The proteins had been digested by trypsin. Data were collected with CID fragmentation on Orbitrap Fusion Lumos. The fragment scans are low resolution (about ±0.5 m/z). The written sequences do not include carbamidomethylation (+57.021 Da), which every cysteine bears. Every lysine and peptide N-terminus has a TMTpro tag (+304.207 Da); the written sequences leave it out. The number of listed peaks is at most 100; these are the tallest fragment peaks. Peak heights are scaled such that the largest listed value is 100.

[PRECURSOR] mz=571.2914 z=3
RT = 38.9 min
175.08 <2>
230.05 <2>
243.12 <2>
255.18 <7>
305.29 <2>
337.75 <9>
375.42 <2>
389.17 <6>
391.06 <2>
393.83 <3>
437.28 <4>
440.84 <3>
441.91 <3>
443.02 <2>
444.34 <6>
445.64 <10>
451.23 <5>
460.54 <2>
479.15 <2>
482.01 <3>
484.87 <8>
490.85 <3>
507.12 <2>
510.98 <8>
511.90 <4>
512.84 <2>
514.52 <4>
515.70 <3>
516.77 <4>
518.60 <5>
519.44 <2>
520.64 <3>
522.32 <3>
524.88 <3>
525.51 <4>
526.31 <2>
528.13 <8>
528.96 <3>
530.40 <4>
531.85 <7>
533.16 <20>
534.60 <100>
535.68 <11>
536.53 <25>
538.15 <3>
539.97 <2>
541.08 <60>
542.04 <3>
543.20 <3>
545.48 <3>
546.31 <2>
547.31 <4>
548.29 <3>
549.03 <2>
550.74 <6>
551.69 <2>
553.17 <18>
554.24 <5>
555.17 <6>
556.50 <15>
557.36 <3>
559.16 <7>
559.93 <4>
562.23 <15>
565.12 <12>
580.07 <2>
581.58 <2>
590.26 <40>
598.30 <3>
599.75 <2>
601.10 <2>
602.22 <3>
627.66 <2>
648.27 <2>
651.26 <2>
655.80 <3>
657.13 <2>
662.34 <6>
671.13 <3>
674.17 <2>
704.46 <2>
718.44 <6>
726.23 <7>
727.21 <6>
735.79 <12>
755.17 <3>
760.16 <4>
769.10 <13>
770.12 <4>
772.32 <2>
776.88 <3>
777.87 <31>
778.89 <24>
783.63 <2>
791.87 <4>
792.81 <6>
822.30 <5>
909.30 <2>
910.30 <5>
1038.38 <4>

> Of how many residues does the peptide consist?
Residue count: 11.

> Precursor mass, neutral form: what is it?
First m/z − 1.00728, then × 3: 1710.852 Da.

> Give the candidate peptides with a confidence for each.
#1 LDCETDREITR - 0.99

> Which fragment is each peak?
389.17,y3
337.75,y5 2+
445.64,y7 2+
590.26,y9 2+
533.16,b2
822.30,b4
1038.38,b6
769.10,b10 2+